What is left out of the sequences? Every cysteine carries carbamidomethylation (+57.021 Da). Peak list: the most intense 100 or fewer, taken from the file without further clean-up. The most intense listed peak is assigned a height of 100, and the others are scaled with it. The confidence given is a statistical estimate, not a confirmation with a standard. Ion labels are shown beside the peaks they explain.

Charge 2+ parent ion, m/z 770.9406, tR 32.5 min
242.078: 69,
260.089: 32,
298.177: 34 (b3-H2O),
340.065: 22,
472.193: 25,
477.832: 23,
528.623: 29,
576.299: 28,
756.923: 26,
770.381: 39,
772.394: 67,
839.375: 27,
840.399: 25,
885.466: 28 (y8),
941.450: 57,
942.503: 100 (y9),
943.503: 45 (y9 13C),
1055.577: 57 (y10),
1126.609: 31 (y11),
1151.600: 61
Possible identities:
1) LTTVALGLGENPSLR | probable, 90%
Modified residues: none
Elemental formula: C67H117N19O22
Matched intensity: 36%
Precursor neutral mass: 1539.867 Da
Residues whose order the peaks leave open: L1-V4, L8-R15

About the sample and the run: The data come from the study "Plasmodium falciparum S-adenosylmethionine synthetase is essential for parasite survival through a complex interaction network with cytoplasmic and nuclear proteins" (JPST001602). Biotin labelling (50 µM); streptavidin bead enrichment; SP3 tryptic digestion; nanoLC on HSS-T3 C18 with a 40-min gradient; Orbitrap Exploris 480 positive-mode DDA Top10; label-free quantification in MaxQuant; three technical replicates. Recorded for this sample: organism: Plasmodium falciparum; strain: NF54; extract: streptavidin pull-down of biotinylated proteins; method: nanoLC-MS/MS Orbitrap Exploris 480 DDA positive mode. Cleaved with trypsin. MS/MS fragmentation: HCD.